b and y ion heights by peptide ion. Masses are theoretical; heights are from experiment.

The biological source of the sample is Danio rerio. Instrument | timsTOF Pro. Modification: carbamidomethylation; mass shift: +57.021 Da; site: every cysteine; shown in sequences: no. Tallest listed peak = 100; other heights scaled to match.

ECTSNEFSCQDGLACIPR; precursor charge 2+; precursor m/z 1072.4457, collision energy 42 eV
272.1717 100 y2
385.2558 44 y3
391.1282 44 b3
545.2864 56 y4
616.3235 41 y5
721.2457 13 b6
729.4076 31 y6
786.4291 54 y7
868.3141 13 b7
901.4560 31 y8
1029.5146 29 y9
1115.3768 53 b9
1276.5773 37 y11

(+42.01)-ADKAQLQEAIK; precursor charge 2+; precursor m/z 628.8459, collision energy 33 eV
229.0819 8 b2
260.1969 13 y2
331.2340 13 y3
357.1768 29 b3
428.2140 45 b4
460.2766 46 y4
556.2726 36 b5
588.3351 34 y5
669.3566 35 b6
701.4192 67 y6
797.4152 26 b7
829.4778 32 y7
900.5149 100 y8
926.4578 25 b8
997.4949 8 b9
1028.6099 26 y9
1110.5790 13 b10

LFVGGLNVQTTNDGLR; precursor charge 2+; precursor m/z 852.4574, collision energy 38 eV
288.2030 17 y2
345.2245 32 y3
360.2282 43 b3
417.2496 39 b4
460.2514 16 y4
474.2711 15 b5
574.2944 10 y5
587.3552 42 b6
675.3420 100 y6
701.3981 11 b7
776.3897 4 y7
800.4665 5 b8
904.4483 11 y8
928.5251 15 b9
1003.5167 3 y9
1029.5728 7 b10
1117.5596 13 y10
1130.6205 9 b11
1230.6437 9 y11
1287.6652 44 y12
1344.6866 24 y13
1359.6903 3 b13
1443.7550 24 y14
1590.8235 5 y15

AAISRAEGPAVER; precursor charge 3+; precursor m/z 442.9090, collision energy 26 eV
256.1656 18 b3
286.1635 16 y5(2+)
304.1616 8 y2
403.2299 28 y3
474.2671 17 y4
492.7647 17 y9(2+)
499.2987 19 b5
536.2807 100 y10(2+)
570.3358 8 b6
571.3198 18 y5
592.8228 51 y11(2+)
628.3413 37 y6
699.3784 9 b7
756.3999 9 b8
757.3839 17 y7
828.4210 18 y8
853.4526 8 b9
984.5221 4 y9

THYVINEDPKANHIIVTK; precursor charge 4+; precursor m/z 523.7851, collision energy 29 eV
239.1139 13 b2
248.1605 27 y2
347.2289 22 y3
402.1772 100 b3
448.2716 26 y8(2+)
460.3130 34 y4
501.2456 28 b4
512.3191 29 y9(2+)
535.2511 10 b9(2+)
560.8455 54 y10(2+)
573.3970 36 y5
614.3297 17 b5
682.8802 20 y12(2+)
691.8386 27 b12(2+)
728.3726 23 b6
739.9017 19 y13(2+)
760.3680 20 b13(2+)
796.4437 20 y14(2+)
816.9101 11 b14(2+)
824.4988 10 y7
857.4152 33 b7
895.5359 5 y8
972.4421 5 b8
1023.6309 26 y9
1120.6837 5 y10

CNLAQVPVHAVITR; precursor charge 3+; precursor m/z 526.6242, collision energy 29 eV
275.0808 100 b2
348.7112 46 y6(2+)
388.1649 70 b3
389.2507 41 y3
398.2454 81 y7(2+)
446.7718 78 y8(2+)
459.2020 9 b4
488.3191 24 y4
496.3060 60 y9(2+)
510.2582 43 b9(2+)
559.3562 39 y5
560.3353 72 y10(2+)
587.2606 38 b5
595.8538 93 y11(2+)
652.3959 70 y12(2+)
686.3290 51 b6
696.4152 21 y6
795.4835 28 y7
882.4502 59 b8
892.5363 82 y8
991.6047 47 y9
1119.6633 34 y10

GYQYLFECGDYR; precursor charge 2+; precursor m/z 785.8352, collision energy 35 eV
338.1823 55 y2
349.1506 100 b3
510.2307 36 y4
512.2140 67 b4
625.2980 51 b5
670.2614 96 y5
772.3665 11 b6
799.3040 71 y6
901.4091 67 b7
946.3723 43 y7
1059.4564 25 y8
1061.4397 29 b8
1222.5198 11 y9